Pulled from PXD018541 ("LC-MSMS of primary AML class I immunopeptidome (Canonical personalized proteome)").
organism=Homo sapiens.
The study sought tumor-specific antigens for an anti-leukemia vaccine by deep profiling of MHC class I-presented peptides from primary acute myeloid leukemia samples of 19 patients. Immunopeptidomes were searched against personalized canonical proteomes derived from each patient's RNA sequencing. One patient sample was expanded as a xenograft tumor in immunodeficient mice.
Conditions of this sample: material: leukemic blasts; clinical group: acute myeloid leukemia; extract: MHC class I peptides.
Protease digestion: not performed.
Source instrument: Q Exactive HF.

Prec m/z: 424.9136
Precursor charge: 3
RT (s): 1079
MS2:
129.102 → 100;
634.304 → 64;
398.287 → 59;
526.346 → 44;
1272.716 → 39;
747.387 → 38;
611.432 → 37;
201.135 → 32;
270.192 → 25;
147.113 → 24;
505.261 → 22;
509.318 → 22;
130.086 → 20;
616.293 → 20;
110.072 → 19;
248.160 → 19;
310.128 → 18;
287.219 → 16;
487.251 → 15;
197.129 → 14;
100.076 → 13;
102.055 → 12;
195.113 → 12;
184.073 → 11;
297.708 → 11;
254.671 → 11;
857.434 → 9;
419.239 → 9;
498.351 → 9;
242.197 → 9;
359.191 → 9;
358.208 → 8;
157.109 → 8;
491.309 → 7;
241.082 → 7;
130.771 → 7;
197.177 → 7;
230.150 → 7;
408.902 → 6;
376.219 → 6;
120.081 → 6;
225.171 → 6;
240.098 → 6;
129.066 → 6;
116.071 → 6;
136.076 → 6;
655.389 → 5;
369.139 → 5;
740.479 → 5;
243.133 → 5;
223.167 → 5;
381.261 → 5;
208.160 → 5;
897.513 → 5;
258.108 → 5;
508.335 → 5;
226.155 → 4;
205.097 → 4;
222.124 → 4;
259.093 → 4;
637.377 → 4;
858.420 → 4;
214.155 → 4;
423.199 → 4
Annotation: {"imm E": 102.055, "y2-NH3²⁺": 116.071, "y1-H2O": 129.102, "y1-NH3": 130.086, "y1": 147.113, "y2-H2O": 230.150, "EQ-H2O internal": 240.098, "EE-H2O internal": 241.082, "a2": 242.197, "IE internal": 243.133, "y2": 248.160, "b4-H2O²⁺": 254.671, "EQ internal": 258.108, "EE internal": 259.093, "b2": 270.192, "y3-H2O": 358.208, "y3-NH3": 359.191, "y3": 376.219, "b3-NH3": 381.261, "b3": 398.287, "precursor-NH3³⁺": 419.239, "y4-H2O": 487.251, "a4": 498.351, "y4": 505.261, "b4-H2O": 508.335, "b4-NH3": 509.318, "b4": 526.346, "y5-H2O": 616.293, "y5": 634.304, "y6": 747.387, "y7-H2O": 857.434, "y7-NH3": 858.420, "b7": 897.513}
Match: RLKQIEEQTK
Probability: 99%
PTMs: none
Formula: C54H97N17O18
Intensity explained: 65%
Cleavages seen: 8 of 9
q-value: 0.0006
Neutral mass: 1271.719 Da
Order not fixed by the main ion series: R1-L2